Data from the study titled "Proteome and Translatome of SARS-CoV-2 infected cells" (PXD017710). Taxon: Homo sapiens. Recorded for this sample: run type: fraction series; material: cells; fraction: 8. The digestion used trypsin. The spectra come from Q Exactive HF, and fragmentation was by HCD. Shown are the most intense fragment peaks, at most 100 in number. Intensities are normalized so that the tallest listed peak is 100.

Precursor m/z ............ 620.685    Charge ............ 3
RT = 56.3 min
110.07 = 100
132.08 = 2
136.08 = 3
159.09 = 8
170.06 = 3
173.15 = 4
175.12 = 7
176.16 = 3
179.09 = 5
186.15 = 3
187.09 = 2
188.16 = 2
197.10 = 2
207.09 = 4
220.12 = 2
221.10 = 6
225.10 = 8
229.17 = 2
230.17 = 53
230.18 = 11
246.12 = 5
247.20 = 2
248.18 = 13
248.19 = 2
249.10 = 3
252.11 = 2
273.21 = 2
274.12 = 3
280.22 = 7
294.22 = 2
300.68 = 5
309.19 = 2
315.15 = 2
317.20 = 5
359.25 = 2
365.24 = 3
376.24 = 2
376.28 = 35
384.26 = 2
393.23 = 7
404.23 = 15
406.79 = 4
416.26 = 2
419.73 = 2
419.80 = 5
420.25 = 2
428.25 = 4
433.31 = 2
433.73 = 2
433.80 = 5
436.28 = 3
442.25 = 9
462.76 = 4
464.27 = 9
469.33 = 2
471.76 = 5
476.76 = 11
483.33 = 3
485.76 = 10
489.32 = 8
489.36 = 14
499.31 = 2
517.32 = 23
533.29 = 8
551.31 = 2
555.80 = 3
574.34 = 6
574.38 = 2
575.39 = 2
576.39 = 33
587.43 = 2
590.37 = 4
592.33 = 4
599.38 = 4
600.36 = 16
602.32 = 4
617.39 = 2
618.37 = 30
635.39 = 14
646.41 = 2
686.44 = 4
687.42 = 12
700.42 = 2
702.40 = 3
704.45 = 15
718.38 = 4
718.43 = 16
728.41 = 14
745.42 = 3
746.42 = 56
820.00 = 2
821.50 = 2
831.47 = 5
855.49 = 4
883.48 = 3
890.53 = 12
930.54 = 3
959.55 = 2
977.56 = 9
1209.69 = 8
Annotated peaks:
110.07	Imm-H
159.09	Imm-W
197.10	int(HS-CO)
207.09	int(HS-H2O)
225.10	int(HS)
230.17	tag ion
246.12	int(SW-CO)
274.12	int(SW)
315.15	int(WQ)
317.20	b1
359.25	y1-NH3
376.24	a2
376.28	y1
404.23	b2
433.73	b6-NH3++
442.25	b6++
476.76	b7-H2O++
485.76	b7++
489.32	a3
489.36	y2
499.31	b3-H2O
517.32	b3
576.39	y3
590.37	a4
600.36	b4-H2O
618.37	b4
686.44	y4-H2O
687.42	y4-NH3
704.45	y4
718.43	a5
728.41	b5-H2O
746.42	b5
855.49	a6
883.48	b6
890.53	y5
959.55	y6-H2O
977.56	y6
Putative peptide: [TMT6plex]-SSLTQHSWQSLK[TMT6plex] (0.99)
Molecular formula: C77[13C]8H136N20[15N]2O24; Theoretical neutral mass: 1859.0307 Da; Intensity explained: 69%; Protein match: Telomeric repeat-binding factor 2-interacting protein 1 (TERF2IP, Q9NYB0); Organism: Homo sapiens; Neutral mass: 1859.033 Da; Order not fixed by the main ion series: none
Probable co-eluting peptide: [TMT6plex]-K[TMT6plex]PM[Oxidation]VVLGSSALQR (3+, m/z 620.71): y1 175.12, y3 416.26, y7 718.38, y8 831.47, y9 930.54